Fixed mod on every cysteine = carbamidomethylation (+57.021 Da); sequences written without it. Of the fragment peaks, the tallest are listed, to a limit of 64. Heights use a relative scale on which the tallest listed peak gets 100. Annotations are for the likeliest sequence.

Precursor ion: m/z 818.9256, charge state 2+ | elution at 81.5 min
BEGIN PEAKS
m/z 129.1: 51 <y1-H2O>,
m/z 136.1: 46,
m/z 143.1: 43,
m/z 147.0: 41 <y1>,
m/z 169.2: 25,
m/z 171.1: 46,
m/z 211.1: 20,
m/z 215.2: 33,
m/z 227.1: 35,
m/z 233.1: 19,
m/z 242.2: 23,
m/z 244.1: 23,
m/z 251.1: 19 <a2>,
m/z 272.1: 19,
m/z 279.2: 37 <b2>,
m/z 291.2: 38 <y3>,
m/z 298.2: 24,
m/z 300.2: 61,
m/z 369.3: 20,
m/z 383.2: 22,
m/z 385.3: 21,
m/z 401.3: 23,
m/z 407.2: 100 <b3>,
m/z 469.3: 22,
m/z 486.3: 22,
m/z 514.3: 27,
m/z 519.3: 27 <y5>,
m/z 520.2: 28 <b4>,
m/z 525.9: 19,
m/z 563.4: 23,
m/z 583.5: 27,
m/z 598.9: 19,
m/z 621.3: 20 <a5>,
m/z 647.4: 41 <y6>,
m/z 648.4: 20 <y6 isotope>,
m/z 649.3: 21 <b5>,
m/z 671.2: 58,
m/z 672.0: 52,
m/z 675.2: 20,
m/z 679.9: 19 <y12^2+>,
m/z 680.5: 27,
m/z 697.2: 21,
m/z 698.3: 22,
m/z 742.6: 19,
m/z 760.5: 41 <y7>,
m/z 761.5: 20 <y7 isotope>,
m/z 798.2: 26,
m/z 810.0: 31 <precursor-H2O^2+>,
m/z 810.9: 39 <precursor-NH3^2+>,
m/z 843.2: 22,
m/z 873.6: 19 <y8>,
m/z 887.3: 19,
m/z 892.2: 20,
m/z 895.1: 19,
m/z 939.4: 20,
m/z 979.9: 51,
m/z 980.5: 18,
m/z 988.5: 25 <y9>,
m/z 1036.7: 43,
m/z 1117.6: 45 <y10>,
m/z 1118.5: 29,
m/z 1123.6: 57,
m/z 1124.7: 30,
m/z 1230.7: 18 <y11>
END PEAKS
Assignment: YDQIEDLLKLDGSK
Reliability: 0.99
Formula: C72H117N17O26; Backbone bonds with an ion: 10 of 13; Precursor neutral mass: 1635.837 Da; Order not shown by the fragments: Y1-D2, L10-D11, G12-S13

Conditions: Organisms in this study: Rhizobium sp. Leaf68 and Sphingomonas sp. Leaf257. Digested with trypsin. The instrument in this experiment was Orbitrap Fusion; ions were fragmented by HCD. Fragment tolerance: 0.5 m/z.